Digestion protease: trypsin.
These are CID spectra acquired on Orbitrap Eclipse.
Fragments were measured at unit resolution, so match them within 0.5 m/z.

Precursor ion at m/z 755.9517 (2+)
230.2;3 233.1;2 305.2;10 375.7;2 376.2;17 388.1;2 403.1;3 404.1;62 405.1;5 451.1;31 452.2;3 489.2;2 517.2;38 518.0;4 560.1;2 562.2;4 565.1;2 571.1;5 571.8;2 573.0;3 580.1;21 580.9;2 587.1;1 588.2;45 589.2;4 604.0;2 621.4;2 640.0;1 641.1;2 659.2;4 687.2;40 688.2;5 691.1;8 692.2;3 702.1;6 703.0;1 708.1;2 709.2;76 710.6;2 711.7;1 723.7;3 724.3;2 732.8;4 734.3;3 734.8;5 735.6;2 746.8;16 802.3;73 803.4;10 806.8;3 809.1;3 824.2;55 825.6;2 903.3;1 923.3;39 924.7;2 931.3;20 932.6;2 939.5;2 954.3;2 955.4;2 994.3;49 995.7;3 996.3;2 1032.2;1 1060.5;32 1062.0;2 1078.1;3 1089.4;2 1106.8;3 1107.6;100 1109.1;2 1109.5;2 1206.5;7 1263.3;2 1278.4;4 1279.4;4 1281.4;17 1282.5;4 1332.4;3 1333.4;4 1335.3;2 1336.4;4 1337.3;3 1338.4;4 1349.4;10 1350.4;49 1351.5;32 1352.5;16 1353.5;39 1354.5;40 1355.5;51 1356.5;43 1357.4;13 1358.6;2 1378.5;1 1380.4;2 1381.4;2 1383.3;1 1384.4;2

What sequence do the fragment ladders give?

Precursor: m/z 755.9517; charge: 2+; neutral mass: 1509.889 Da.

y ladder (C-terminus first), start = water + proton (19.018):
y1 451.1: +432.1 = K(+304.21)
y2 580.1: +129.0 = E
y3 709.2: +129.1 = E
y4 824.2: +115.0 = D
y5 923.3: +99.1 = V
y6 994.3: +71.0 = A
MH+ minus the last y ion: 516.6 = possibly D + P, or L/I + V, after taking off the terminal +304.21

b ions, from the N-terminus, starting at a proton (1.007):
b1 404.1: +403.1 = V with the terminal +304.21
b2 517.2: +113.1 = L/I
b3 588.2: +71.0 = A
b4 687.2: +99.0 = V
b5 802.3: +115.1 = D
b6 931.3: +129.0 = E
b7 1060.5: +129.2 = E
Spacing between the final b ion and MH+ minus water: 432.4 = K(+304.21)

For the matched peptide, (tmtpro)-VLAVDEEK(tmtpro), the calculated mass is 1509.890 Da. Caveat: nothing in these steps tells L from I.

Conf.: 99%
Fragment matches:
y3: 709.2
b5: 802.3
b1: 404.1
y4: 824.2
y6: 994.3
b3: 588.2
b4: 687.2
y5: 923.3
b2: 517.2
b7: 1060.5
y1: 451.1
y2: 580.1
b6: 931.3
a1: 376.2
precursor-H2O++: 746.8
b5 isotope: 803.4
b4 isotope: 688.2
b1 isotope: 405.1
b3 isotope: 589.2
y2-H2O: 562.2
b2 isotope: 518.0
y1 isotope: 452.2
a2: 489.2